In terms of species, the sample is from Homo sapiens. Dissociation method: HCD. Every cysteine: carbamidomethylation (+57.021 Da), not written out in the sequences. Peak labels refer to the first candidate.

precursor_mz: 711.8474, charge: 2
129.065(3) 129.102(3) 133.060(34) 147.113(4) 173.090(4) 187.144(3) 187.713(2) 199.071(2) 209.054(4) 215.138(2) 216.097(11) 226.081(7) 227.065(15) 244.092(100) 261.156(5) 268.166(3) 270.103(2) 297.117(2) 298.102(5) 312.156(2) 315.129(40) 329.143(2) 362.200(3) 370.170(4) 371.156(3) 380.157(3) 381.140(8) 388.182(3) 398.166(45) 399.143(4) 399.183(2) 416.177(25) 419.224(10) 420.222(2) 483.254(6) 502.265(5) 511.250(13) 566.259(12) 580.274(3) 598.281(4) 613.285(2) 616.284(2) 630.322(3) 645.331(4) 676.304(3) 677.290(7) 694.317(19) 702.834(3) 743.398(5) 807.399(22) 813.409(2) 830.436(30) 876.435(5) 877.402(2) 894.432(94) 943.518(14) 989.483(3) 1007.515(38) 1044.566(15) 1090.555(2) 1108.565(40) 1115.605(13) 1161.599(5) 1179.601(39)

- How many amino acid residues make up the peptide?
  13 residues long.

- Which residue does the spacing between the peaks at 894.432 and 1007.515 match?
  The step is 113.083; leucine or isoleucine (L/I) has residue mass 113.084 and matches it.

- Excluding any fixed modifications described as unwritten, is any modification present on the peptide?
  Yes; oxidation on M9.

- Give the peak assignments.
  y1-18 129.102, y1 147.113, internal AT 173.090, internal TI-28 187.144, internal TI 215.138, a2 216.097, b2-18 226.081, b2-17 227.065, b2 244.092, y2 261.156, b3-18 297.117, b3-17 298.102, b3 315.129, y3 362.200, a4 388.182, b4-18 398.166, b4 416.177, y4 419.224, y5-64 502.265, b5-18 511.250, y5 566.259, b6-18 598.281, y6-64 630.322, y12-18^2 645.331, y6-18 676.304, y6-17 677.290, y6 694.317, parent-18^2 702.834, y7-64 743.398, y7 807.399, y8-64 830.436, y8-17 877.402, y8 894.432, y9-64 943.518, y9 1007.515, y10-64 1044.566, y10-18 1090.555, y10 1108.565, y11-64 1115.605, y11-18 1161.599, y11 1179.601

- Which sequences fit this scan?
    DQATISLQM(ox)GTNK - 0.99

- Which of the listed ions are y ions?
  y1, y2, y3, y4, y5, y6, y7, y8, y9, y10 and y11.

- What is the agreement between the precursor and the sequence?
  Calc. m/z 711.8483, error -1.3 ppm.

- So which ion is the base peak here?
  The signal at m/z 244.092 is annotated b2: the first 2 residues (DQ), charge 1+.

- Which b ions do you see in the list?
  b2, b3 and b4.